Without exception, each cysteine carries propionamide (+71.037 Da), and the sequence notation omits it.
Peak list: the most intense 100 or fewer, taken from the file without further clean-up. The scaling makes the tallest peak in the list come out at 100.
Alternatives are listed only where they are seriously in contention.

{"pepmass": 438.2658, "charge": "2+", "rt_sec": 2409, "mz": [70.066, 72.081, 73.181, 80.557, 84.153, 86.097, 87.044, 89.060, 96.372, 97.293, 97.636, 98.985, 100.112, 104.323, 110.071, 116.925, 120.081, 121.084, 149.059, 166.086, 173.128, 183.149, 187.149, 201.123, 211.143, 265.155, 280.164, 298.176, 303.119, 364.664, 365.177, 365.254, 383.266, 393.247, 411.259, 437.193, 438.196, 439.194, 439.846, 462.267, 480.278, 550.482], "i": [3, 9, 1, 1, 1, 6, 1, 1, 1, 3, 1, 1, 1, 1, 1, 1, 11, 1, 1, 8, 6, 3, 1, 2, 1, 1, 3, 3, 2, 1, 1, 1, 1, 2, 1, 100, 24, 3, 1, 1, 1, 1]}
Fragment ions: y1 +F = 166.086; y2 +V = 265.155; b2 +SL = 201.123; b3 +P = 298.176; b4 +I = 411.259; b3-H2O = 280.164; b4-H2O = 393.247; b5-H2O = 480.278; a2 = 173.128; a4 = 383.266; int(LP-CO) = 183.149; int(LP) = 211.143; imm P = 70.066; imm V = 72.081; imm L/I = 86.097; imm F = 120.081; imm F 13C = 121.084
Match: SLPISLVF - 95%
PTMs: none
Elemental formula: C43H70N8O11
Precursor error: +0.7 ppm
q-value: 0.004
Organism: Homo sapiens
Termini: one end was not made by the enzyme
Order taken from the database: S1-L2, S5-L6

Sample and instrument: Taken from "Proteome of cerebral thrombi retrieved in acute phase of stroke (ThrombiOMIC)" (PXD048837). Sample origin: Homo sapiens. The sample: material: cerebral thrombus; clinical group: acute ischemic stroke with large vessel occlusion; treatment: mechanical thrombectomy; extract: gel portion 130-40 kDa, in-gel tryptic digest. Digestion protease: trypsin. Mass spectrometer Q Exactive, fragmentation HCD.